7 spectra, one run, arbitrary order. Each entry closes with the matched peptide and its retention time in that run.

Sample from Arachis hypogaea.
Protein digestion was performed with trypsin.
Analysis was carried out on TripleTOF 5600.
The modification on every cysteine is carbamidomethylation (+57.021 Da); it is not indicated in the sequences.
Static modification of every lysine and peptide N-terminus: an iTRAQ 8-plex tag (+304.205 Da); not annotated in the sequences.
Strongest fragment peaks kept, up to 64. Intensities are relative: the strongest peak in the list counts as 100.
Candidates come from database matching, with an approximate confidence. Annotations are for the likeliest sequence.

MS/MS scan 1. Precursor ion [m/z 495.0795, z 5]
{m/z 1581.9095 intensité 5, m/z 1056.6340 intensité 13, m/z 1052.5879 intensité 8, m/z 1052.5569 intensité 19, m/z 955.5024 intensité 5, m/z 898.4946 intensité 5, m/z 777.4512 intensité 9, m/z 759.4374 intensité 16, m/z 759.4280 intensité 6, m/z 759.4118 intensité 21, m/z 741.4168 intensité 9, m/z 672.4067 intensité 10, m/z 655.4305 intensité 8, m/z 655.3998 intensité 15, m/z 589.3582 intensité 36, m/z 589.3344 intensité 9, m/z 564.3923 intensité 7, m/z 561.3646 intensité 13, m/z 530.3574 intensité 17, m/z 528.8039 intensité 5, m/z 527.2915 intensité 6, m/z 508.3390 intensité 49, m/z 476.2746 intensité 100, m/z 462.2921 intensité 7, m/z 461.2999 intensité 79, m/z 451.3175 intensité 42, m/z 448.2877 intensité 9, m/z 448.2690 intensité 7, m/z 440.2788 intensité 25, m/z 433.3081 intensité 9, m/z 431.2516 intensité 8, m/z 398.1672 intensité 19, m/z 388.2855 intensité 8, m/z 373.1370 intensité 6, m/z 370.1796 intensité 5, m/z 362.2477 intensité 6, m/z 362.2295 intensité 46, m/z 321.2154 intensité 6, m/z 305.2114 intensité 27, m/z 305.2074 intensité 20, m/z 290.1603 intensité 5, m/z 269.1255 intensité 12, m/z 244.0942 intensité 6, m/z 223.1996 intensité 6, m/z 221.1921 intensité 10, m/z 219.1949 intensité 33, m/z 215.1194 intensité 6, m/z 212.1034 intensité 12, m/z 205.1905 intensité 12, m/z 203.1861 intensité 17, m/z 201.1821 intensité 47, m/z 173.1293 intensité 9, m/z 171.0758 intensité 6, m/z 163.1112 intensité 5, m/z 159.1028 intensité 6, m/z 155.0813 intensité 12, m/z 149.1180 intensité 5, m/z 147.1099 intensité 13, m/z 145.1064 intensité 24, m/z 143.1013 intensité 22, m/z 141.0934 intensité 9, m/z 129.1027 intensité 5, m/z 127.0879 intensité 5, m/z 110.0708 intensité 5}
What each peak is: y1 at 451.3175; y2 at 508.3390; y3 at 655.3998; y6 at 898.4946; y7 at 955.5024; y8 at 1052.5569; y10 at 1581.9095; b1 at 362.2295; b2 at 476.2746; b3 at 589.3582; b5 at 777.4512; y1-H2O at 433.3081; b4-H2O at 672.4067; b5-H2O at 759.4280; a2 at 448.2877; a3 at 561.3646; int PGG at 212.1034; int PGGG at 269.1255; int PGGGE at 398.1672; tag ion at 305.2114
Proposed peptide: GNLTSLPKPGGGEFGK (0.99)
RT: 18.1 min

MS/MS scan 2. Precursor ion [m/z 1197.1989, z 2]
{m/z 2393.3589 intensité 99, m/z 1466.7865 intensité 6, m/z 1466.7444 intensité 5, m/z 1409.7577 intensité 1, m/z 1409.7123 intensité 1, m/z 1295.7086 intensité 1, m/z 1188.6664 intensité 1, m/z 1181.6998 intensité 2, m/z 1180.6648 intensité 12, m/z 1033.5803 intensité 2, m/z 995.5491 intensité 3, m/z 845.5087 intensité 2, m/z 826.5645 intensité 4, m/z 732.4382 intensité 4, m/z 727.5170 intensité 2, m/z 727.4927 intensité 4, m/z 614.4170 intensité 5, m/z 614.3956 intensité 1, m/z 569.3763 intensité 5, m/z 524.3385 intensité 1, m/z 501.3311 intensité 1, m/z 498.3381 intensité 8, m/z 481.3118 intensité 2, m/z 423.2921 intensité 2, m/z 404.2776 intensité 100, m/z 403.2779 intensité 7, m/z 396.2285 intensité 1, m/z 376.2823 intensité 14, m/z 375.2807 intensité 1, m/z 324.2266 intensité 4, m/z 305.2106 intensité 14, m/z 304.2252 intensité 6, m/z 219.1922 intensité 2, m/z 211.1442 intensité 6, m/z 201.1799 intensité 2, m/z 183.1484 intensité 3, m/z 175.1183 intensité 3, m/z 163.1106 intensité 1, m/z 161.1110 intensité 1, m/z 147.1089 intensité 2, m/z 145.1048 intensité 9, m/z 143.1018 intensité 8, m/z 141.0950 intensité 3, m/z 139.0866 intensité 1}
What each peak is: y1 at 175.1183; y4 at 498.3381; y5 at 569.3763; y6 at 732.4382; y7 at 845.5087; y10 at 1180.6648; y11 at 1295.7086; y12 at 1409.7577; y13 at 1466.7444; y18(2+) at 995.5491; b1 at 404.2776; b2 at 501.3311; b3 at 614.4170; b4 at 727.4927; b5 at 826.5645; y4-NH3 at 481.3118; a1 at 376.2823; prec-NH3(2+) at 1188.6664; prec at 2393.3589; int PI-CO at 183.1484; int PI at 211.1442; int PII at 324.2266; int PIIV at 423.2921; int PIIVT at 524.3385; tag ion at 305.2106
Proposed peptide: VPIIVTGNDFSTLYAPLIR (0.99)
RT: 54.4 min

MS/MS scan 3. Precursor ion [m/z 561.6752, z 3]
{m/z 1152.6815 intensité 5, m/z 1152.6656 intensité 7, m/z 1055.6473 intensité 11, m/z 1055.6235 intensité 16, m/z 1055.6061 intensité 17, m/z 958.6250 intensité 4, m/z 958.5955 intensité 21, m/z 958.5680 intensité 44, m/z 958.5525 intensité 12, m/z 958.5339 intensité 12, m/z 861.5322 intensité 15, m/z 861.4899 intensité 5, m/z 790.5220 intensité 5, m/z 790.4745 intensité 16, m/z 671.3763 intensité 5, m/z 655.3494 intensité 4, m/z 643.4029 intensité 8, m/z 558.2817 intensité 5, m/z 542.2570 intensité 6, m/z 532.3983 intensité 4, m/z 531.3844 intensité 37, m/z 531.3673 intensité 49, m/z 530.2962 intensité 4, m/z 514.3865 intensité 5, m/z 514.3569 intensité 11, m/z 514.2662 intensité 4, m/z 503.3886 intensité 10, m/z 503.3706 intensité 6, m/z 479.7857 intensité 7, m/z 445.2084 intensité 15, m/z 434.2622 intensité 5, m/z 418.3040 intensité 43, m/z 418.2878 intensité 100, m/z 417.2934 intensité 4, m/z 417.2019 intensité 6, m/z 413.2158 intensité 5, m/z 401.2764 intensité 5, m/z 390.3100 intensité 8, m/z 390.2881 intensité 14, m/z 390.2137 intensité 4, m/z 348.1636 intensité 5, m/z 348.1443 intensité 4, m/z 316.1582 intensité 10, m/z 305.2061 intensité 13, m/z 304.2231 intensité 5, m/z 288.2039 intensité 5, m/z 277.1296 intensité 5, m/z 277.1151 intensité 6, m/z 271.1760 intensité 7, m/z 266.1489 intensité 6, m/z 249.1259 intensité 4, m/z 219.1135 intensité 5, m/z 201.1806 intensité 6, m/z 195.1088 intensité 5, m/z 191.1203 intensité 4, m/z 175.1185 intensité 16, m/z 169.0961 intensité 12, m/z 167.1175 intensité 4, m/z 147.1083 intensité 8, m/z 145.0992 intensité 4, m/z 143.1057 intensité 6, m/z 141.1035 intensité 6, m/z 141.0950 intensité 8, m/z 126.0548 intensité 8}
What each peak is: y1 at 175.1185; y2 at 288.2039; y5 at 643.4029; y6 at 790.4745; y7 at 861.5322; y8 at 958.5680; y8(2+) at 479.7857; y9 at 1055.6235; y10 at 1152.6815; b1 at 418.3040; b2 at 531.3844; y2-NH3 at 271.1760; a2 at 503.3886; int PPA at 266.1489; int PPAF at 413.2158; int PAFE at 445.2084; int PPAFE at 542.2570; int PAFEIL at 671.3763
Proposed peptide: LIPPPAFEILLR (0.99)
RT: 55.2 min

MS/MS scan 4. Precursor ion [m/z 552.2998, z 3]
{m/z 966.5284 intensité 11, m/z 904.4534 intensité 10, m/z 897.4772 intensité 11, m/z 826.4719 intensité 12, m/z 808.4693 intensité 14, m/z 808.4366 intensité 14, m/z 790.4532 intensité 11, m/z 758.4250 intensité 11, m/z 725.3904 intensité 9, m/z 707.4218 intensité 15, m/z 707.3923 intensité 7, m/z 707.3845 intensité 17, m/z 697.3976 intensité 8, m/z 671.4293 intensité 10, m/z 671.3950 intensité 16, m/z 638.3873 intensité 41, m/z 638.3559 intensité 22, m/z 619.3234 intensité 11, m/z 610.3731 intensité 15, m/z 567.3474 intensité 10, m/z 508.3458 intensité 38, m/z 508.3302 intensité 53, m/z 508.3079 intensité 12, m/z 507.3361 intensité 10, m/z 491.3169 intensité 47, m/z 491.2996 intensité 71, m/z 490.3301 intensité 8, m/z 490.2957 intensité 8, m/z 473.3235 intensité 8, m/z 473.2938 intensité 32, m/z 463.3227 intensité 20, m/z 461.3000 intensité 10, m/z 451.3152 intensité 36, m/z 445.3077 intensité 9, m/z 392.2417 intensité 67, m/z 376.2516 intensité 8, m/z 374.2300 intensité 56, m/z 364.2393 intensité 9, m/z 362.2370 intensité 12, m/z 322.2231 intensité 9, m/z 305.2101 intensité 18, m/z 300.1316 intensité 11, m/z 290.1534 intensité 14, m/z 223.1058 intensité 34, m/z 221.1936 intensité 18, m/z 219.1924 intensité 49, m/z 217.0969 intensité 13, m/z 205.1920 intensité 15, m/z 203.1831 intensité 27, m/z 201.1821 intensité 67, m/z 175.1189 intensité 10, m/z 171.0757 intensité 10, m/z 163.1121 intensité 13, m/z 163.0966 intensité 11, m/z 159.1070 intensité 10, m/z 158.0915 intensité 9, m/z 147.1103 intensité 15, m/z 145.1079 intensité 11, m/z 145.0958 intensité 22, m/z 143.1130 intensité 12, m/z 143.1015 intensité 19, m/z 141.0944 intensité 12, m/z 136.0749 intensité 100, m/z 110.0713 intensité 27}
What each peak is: y1 at 451.3152; y2 at 508.3458; y3 at 671.3950; y4 at 758.4250; b1 at 392.2417; b2 at 491.3169; b3 at 638.3873; b5 at 826.4719; y2-H2O at 490.3301; b2-H2O at 473.2938; b4-H2O at 707.3923; b5-H2O at 808.4366; b7-H2O at 966.5284; a2 at 463.3227; immonium Y at 136.0749; tag ion at 305.2101
Proposed peptide: SVFSTASYGK (0.99)
RT: 15.7 min

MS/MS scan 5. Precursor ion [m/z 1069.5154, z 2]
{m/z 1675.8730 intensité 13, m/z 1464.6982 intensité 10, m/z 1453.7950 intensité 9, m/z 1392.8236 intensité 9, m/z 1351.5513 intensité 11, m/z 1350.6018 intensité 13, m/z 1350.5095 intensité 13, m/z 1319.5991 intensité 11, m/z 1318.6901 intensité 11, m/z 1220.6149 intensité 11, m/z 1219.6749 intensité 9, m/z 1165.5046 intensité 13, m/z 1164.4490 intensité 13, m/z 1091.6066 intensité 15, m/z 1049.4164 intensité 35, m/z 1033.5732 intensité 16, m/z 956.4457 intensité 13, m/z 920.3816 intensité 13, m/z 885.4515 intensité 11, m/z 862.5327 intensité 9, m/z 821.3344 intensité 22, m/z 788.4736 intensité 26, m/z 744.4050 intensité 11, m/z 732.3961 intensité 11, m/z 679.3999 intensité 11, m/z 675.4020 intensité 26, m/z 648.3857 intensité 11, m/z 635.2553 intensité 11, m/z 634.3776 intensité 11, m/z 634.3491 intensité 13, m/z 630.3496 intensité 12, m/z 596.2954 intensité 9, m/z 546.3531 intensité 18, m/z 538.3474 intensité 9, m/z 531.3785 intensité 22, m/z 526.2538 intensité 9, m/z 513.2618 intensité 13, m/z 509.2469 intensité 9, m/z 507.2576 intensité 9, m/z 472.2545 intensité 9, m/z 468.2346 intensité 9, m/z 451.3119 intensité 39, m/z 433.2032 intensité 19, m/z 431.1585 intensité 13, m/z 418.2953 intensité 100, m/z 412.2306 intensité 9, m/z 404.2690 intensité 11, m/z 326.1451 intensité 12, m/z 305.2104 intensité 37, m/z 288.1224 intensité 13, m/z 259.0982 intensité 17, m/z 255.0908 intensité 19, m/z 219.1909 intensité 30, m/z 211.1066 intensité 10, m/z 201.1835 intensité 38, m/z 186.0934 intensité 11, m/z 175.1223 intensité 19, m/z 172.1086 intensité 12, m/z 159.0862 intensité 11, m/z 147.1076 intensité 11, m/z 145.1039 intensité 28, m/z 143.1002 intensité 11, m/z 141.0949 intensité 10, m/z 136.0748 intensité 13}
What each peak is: y1 at 175.1223; y3 at 433.2032; y5 at 635.2553; y7 at 821.3344; y8 at 920.3816; y10 at 1164.4490; b1 at 418.2953; b2 at 546.3531; b3 at 675.4020; b4 at 788.4736; tag ion at 305.2104
Proposed peptide: LQEIWDEVGESDEER (0.99)
RT: 48.5 min

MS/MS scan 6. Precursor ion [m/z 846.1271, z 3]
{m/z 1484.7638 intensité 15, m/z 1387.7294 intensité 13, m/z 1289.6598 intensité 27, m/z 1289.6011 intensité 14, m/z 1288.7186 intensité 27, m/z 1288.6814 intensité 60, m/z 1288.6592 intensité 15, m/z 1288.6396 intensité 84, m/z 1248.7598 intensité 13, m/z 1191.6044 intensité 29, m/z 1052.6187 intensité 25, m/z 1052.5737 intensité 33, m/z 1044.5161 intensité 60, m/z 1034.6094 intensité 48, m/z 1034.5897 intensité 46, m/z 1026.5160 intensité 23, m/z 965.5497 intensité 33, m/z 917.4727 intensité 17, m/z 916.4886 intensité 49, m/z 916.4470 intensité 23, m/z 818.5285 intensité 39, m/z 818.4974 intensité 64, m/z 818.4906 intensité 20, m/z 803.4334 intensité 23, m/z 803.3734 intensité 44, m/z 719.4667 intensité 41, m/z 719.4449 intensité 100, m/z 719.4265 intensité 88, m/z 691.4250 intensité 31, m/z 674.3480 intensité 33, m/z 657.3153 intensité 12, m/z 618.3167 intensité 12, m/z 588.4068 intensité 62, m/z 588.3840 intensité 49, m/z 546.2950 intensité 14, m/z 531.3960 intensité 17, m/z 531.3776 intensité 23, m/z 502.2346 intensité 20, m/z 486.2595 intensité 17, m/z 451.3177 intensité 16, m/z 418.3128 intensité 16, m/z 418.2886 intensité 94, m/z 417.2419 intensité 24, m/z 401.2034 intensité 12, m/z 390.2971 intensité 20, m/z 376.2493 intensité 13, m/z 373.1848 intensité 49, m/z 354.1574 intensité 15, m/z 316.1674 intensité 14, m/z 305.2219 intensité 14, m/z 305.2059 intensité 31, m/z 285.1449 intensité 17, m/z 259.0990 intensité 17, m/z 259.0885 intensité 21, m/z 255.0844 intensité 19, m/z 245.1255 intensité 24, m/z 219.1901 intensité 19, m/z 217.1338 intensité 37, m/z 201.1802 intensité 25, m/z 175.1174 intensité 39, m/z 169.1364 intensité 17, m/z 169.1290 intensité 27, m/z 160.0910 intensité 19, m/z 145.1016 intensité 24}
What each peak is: y1 at 175.1174; y3 at 417.2419; y4 at 546.2950; y5 at 674.3480; y6 at 803.3734; y7 at 916.4886; y8 at 1044.5161; y9 at 1191.6044; y10 at 1288.6592; y11 at 1387.7294; y12 at 1484.7638; b1 at 418.2886; b2 at 531.3776; b3 at 588.4068; b4 at 719.4449; b5 at 818.4974; b7 at 1052.6187; y5-NH3 at 657.3153; y8-H2O at 1026.5160; b7-H2O at 1034.6094; a1 at 390.2971; int PFQ at 373.1848
Proposed peptide: ILGMVFSPVPFQLEQELER (0.99)
RT: 60.8 min

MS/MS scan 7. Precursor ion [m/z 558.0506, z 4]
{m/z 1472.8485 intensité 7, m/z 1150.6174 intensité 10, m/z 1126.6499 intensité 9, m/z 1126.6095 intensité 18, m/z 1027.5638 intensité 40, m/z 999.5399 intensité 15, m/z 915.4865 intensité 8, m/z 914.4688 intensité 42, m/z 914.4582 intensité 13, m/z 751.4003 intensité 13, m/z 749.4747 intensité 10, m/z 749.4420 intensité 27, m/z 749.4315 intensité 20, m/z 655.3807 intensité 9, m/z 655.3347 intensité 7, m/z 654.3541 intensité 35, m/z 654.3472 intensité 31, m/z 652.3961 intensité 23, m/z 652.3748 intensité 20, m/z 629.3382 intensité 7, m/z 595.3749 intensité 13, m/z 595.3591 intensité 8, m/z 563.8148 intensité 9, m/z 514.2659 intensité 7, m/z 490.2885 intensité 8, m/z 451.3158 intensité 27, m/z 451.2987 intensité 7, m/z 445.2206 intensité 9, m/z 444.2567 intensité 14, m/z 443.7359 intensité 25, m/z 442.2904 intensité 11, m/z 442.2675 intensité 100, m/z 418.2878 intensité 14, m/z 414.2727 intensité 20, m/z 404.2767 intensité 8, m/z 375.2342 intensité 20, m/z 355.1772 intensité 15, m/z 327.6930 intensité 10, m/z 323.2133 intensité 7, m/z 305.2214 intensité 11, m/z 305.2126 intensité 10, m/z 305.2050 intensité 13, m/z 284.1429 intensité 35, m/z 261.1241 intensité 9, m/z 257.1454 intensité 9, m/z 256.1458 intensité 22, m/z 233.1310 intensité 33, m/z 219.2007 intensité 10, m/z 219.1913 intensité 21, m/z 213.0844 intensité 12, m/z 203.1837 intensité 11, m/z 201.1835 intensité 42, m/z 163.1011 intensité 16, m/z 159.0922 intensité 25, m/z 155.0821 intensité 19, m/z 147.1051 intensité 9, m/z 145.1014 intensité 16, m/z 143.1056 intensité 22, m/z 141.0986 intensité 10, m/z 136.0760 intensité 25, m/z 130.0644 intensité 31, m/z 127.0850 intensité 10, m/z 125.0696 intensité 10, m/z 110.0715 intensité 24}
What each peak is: y1 at 451.3158; y3 at 595.3749; y4 at 652.3961; y5 at 749.4420; b1 at 442.2675; b3 at 654.3541; b4 at 751.4003; b5 at 914.4688; b6 at 1027.5638; b7 at 1126.6095; b7(2+) at 563.8148; a1 at 414.2727; int PWA at 355.1772; immonium H at 110.0715; immonium Y at 136.0760; immonium W at 159.0922; tag ion at 305.2126
Proposed peptide: HPDPYIVPWAPGGSK (0.99)
RT: 21.6 min